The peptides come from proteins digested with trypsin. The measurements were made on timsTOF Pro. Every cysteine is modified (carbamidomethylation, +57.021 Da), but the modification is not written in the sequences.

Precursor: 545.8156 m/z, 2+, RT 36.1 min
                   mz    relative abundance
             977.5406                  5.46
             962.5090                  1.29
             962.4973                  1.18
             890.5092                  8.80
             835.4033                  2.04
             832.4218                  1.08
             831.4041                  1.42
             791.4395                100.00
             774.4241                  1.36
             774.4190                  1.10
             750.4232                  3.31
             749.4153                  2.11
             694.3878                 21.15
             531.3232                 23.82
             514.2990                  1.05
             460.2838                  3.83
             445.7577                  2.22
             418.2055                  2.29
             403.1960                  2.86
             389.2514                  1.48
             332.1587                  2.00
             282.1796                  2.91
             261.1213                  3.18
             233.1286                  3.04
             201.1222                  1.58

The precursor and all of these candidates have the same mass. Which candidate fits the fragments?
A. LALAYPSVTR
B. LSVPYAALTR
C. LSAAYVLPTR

Choose B, LSVPYAALTR. Matched b and y ions per candidate: 1 for A, 9 for B and 4 for C.

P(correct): 0.99
Peak annotations:
389.2514  y3 +LTR
460.2838  y4 +A
531.3232  y5 +A
694.3878  y6 +Y
791.4395  y7 +P
890.5092  y8 +V
445.7577  y8++
977.5406  y9 +S
201.1222  b2 +LS
514.2990  y5-NH3
774.4190  y7-NH3
282.1796  b3-H2O
233.1286  int PY-CO
261.1213  int PY
332.1587  int PYA
403.1960  int PYAA